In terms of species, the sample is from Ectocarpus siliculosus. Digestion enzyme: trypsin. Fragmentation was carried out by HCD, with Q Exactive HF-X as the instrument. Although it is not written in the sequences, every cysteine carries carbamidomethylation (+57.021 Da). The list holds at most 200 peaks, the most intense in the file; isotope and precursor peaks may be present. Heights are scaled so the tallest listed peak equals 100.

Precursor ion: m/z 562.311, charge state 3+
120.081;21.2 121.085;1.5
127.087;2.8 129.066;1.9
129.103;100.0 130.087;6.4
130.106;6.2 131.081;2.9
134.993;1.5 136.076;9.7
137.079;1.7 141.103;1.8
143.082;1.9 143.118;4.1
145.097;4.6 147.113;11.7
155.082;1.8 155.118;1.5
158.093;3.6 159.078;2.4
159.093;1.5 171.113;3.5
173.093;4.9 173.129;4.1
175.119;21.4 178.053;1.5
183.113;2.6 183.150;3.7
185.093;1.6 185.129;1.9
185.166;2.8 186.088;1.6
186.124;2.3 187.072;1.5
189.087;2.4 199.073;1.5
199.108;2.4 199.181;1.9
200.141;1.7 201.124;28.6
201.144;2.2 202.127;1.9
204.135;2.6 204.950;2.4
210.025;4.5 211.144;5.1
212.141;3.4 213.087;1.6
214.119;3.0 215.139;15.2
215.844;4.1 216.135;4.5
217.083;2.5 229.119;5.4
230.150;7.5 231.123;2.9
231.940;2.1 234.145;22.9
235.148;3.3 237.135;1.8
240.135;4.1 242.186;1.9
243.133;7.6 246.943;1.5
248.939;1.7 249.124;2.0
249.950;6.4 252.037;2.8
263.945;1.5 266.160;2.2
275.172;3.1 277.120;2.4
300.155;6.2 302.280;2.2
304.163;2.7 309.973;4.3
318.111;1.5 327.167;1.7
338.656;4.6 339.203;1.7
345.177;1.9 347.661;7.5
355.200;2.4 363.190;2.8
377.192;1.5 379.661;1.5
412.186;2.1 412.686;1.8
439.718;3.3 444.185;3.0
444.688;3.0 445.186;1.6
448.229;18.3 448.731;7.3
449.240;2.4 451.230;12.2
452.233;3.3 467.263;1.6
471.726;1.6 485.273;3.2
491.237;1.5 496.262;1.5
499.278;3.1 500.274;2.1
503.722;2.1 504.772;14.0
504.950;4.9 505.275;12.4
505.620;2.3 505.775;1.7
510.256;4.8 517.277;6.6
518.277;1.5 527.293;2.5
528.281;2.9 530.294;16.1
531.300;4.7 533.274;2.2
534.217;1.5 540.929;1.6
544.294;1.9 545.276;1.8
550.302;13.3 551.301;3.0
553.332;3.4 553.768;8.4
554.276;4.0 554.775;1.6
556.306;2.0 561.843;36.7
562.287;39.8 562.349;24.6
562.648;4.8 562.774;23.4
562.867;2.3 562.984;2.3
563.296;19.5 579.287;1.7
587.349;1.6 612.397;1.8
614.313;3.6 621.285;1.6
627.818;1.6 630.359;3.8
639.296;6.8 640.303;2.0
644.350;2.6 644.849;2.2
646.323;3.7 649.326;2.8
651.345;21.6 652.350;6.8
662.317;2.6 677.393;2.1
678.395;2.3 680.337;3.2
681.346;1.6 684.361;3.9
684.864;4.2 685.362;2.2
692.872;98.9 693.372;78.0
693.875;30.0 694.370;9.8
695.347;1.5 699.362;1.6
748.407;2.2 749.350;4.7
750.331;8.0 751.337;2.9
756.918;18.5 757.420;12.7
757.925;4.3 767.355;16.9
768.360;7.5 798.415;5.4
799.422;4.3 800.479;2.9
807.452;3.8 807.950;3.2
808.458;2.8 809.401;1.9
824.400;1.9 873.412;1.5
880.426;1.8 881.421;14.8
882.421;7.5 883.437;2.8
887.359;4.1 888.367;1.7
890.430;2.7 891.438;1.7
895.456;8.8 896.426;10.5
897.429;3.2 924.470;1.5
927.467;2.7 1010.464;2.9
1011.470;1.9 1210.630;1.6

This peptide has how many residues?
Its length is 14 residues.

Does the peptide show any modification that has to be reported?
No.

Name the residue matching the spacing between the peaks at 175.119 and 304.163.
The step is 129.044; glutamate (E) has residue mass 129.043 and matches it.

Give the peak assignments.
* 175.119 = y1 +R
* 304.163 = y2 +E
* 517.277 = y4 +NV
* 630.359 = y5 +L
* 644.350 = y10 2+
* 692.872 = y11 2+ +P
* 756.918 = y12 2+ +K
* 504.950 = y12 3+
* 807.452 = y13 2+ +T
* 173.093 = b2 +AT
* 528.281 = b9 2+
* 158.093 = y1-NH3
* 579.287 = y9-NH3 2+
* 684.361 = y11-NH3 2+
* 748.407 = y12-NH3 2+
* 155.082 = b2-H2O
* 924.470 = b8-H2O
* 145.097 = a2
* 556.306 = precursor-H2O 3+
* 518.277 = y4 isotope
* 644.849 = y10 2+ isotope
* 684.864 = y11-NH3 2+ isotope
* 685.362 = y11-NH3 2+ 2nd isotope
* 693.372 = y11 2+ isotope
* 693.875 = y11 2+ 2nd isotope
* 694.370 = y11 2+ 3rd isotope
* 757.420 = y12 2+ isotope
* 757.925 = y12 2+ 2nd isotope
* 807.950 = y13 2+ isotope
* 808.458 = y13 2+ 2nd isotope

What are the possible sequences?
ATKPLRDCLLNVER
Probability correct: 98%
Alternative assignments: n/a